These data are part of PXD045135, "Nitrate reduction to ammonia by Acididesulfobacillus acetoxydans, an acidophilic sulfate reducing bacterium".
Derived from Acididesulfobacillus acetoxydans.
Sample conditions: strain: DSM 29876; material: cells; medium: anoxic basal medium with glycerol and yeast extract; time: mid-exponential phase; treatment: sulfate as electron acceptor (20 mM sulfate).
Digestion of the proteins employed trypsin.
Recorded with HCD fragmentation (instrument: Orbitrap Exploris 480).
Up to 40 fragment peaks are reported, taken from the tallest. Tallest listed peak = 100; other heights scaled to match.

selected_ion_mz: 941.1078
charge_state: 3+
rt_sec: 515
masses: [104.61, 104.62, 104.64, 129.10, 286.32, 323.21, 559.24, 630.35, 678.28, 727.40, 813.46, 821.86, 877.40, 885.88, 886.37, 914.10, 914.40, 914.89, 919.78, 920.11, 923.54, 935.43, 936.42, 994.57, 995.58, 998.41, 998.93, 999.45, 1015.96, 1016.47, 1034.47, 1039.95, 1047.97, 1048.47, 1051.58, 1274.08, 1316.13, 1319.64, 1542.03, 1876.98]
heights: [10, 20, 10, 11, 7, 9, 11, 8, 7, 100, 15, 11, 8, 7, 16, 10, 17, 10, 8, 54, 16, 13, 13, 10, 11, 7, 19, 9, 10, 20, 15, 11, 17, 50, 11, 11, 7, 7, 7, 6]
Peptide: KGEEDYRSEGGM(ox)TGQEGPAVPPKEEK (prob. 0.90)
Mods: oxidation on M12; Matched intensity: 37%; Cleavages seen: 7 of 25; Source protein: Transcription termination/antitermination protein NusA (nusA, A0A8S0X0F1); Protein's organism: Acididesulfobacillus acetoxydans
Matched peaks: 129.10 -> y1-H2O; 323.21 -> PPK internal; 559.24 -> b5; 630.35 -> y5; 678.28 -> b12^2; 727.40 -> y6; 885.88 -> b16^2; 919.78 -> p-CH4SO^3; 935.43 -> p-NH3^3; 994.57 -> y9; 995.58 -> y9 isotope; 998.41 -> b19^2; 1047.97 -> b20^2; 1051.58 -> y10